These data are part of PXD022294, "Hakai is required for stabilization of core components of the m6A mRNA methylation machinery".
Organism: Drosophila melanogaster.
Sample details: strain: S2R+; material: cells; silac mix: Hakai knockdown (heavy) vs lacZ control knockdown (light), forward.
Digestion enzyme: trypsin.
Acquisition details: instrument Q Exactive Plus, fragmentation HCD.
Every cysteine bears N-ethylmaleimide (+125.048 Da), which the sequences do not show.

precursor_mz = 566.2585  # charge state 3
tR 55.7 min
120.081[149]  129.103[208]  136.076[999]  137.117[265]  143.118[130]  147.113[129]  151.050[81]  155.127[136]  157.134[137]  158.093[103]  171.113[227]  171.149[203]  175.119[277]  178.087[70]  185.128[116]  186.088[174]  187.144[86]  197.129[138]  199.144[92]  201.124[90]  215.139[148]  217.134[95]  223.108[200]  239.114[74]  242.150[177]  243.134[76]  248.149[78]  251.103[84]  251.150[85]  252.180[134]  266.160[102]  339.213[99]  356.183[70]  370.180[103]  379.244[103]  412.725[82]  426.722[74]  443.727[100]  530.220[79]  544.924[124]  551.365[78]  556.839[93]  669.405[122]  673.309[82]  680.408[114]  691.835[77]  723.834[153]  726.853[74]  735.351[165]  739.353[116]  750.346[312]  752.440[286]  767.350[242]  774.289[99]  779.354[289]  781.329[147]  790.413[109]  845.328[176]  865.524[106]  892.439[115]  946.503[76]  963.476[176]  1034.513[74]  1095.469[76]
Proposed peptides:
* YSTHLHLAEDCM(ox)K(+8) (confidence 0.99)
Modifications: oxidation on M12 and a heavy SILAC label on K13 | Chemical formula: C66[13C]6H109N17[15N]2O24S2 | Intensity explained: 38% | Cleavages seen: 9 of 12 | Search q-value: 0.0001 | Protein: Protein ROP (Rop, Q07327) | Protein positions: 353-365 | Taxon: Drosophila melanogaster | Precursor neutral mass: 1695.754 Da | Order not fixed by the main ion series: H4-L5, E9-D10, C11-M12
Interpreted peaks: imm Y = 136.076, y1-H2O = 137.117, y1 = 155.127, a2 = 223.108, b2 = 251.103, b6++ = 370.180, b7++ = 426.722, y3 = 530.220, p-CH4SO+++ = 544.924, y10++ = 673.309, y11-CH4SO++ = 691.835, y11++ = 723.834, y12-CH4SO++ = 735.351, b6 = 739.353, y12++ = 767.350, y5 = 774.289, y6-CH4SO = 781.329, y6 = 845.328, b9-H2O = 1034.513, y8 = 1095.469